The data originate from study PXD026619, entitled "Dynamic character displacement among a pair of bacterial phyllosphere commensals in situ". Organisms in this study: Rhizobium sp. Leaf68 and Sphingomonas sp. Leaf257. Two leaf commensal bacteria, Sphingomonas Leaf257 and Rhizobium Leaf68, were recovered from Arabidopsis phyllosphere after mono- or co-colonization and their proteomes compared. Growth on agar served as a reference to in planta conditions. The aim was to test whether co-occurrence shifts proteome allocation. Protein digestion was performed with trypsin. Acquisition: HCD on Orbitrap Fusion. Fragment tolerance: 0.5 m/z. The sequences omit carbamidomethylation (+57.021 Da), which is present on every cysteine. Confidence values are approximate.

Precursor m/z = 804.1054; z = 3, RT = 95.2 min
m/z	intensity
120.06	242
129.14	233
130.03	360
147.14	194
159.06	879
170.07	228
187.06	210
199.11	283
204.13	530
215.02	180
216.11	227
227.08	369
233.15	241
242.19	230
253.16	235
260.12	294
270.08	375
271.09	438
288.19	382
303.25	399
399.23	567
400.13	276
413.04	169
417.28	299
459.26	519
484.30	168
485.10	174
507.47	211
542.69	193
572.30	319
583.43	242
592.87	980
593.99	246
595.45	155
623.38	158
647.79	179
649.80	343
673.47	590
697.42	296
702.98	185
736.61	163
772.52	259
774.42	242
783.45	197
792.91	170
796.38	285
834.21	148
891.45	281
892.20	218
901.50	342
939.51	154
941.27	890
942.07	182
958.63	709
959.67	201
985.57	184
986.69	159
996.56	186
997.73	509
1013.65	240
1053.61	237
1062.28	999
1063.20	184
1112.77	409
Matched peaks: 147.14 -> y1 +K | 204.13 -> y2 +G | 303.25 -> y3 +V | 459.26 -> y5 +GV | 572.30 -> y6 +I | 673.47 -> y7 +T | 772.52 -> y8 +V | 901.50 -> y9 +E | 958.63 -> y10 +G | 592.87 -> y12^2 +PE | 649.80 -> y13^2 +N | 834.21 -> y16^2 +RLV | 891.45 -> y17^2 +D | 941.27 -> y18^2 +V | 997.73 -> y19^2 +I | 1062.28 -> y20^2 +E | 288.19 -> b2 +WT | 417.28 -> b3 +E | 1013.65 -> b8 | 507.47 -> b8^2 | 129.14 -> y1-H2O | 187.06 -> y2-NH3 | 270.08 -> b2-H2O | 399.23 -> b3-H2O | 260.12 -> a2 | 985.57 -> a8 | 1112.77 -> y21^2 or b9 | 159.06 -> immonium W | 959.67 -> y10+i
Peptide: WTEIVDRLVNPEGEVTIGVVGK
Reliability: firm, 99%
Lower-ranked matches: none
Elemental formula: C108H176N28O34
Error: +1.7 ppm
Protein match: CTP synthase (pyrG, A0ABU5LPQ6)
Protein positions: 281-302
Stretches of unproven order: W1-T2, R7-L8, P11-E12, G18-V19